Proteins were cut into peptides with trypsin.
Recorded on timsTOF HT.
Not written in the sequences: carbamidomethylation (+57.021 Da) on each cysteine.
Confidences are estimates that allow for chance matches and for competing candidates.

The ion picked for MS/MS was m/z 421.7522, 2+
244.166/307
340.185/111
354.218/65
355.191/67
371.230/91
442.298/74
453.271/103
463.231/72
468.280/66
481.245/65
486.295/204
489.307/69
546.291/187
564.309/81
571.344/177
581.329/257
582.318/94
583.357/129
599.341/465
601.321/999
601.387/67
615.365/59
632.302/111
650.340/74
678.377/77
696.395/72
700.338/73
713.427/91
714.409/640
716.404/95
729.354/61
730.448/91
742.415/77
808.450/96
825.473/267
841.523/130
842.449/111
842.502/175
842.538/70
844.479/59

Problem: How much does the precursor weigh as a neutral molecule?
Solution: Neutral mass = 2 × (m/z − 1.00728) = 841.490 Da.

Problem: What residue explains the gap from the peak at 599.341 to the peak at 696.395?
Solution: Between the peaks lies a gap of 97.054, matching proline (P), for which the residue mass is 97.053.

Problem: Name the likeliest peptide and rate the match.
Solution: KIDLEPK, 0.99

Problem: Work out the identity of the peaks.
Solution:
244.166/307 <y2>
340.185/111 <b3-NH3>
354.218/65 <unknown>
355.191/67 <unknown>
371.230/91 <unknown>
442.298/74 <unknown>
453.271/103 <b4-NH3>
463.231/72 <unknown>
468.280/66 <y4-H2O>
481.245/65 <unknown>
486.295/204 <y4>
489.307/69 <unknown>
546.291/187 <unknown>
564.309/81 <unknown>
571.344/177 <a5>
581.329/257 <b5-H2O>
582.318/94 <b5-NH3>
583.357/129 <unknown>
599.341/465 <b5>
601.321/999 <y5>
601.387/67 <unknown>
615.365/59 <unknown>
632.302/111 <unknown>
650.340/74 <unknown>
678.377/77 <unknown>
696.395/72 <b6>
700.338/73 <unknown>
713.427/91 <unknown>
714.409/640 <y6>
716.404/95 <unknown>
729.354/61 <unknown>
730.448/91 <unknown>
742.415/77 <unknown>
808.450/96 <unknown>
825.473/267 <unknown>
841.523/130 <unknown>
842.449/111 <unknown>
842.502/175 <precursor>
842.538/70 <unknown>
844.479/59 <unknown>